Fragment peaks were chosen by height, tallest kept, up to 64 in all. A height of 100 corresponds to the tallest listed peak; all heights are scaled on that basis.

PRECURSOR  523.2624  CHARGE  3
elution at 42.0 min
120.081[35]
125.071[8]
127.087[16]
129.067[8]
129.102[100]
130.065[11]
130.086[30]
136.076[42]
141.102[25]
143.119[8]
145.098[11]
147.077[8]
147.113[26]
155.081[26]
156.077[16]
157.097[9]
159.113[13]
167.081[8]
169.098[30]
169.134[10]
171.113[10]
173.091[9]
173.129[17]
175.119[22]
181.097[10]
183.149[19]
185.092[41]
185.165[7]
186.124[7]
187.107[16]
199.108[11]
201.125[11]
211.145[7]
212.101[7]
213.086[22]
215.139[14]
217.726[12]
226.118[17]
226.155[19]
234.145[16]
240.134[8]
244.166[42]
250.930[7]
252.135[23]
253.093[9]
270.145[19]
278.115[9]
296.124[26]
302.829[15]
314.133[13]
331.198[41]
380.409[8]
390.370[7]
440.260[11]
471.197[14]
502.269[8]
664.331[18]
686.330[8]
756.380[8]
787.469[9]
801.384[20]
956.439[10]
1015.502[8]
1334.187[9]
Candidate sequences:
1. DPTAPATLHGFEPSK | 0.99
PTMs: none; Precursor error: -1.6 ppm; Matched intensity: 43%; Bonds covered: 8 of 14; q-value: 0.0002; Measured neutral mass: 1566.765 Da; Stretches of unproven order: D1-P2, A4-A6, T7-L8, G10-E12
Fragment matches:
F immonium 120.081
y1-H2O 129.102
y1-NH3 130.086
y1 147.113
y3-H2O^2 157.097
a2 185.092
b2 213.086
y2 234.145
APA internal 240.134
PTA-H2O internal 252.135
PTA internal 270.145
b3-H2O 296.124
b3 314.133
y3 331.198
HGFE internal 471.197
y6 664.331
y7 801.384
y9 1015.502

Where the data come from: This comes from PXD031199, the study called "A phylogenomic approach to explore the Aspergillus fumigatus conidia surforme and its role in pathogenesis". Experimental condition: material: conidial surface peptides (trypsin shaving); medium: potato dextrose agar. Protein cleavage by trypsin. The spectra were recorded on Q Exactive HF.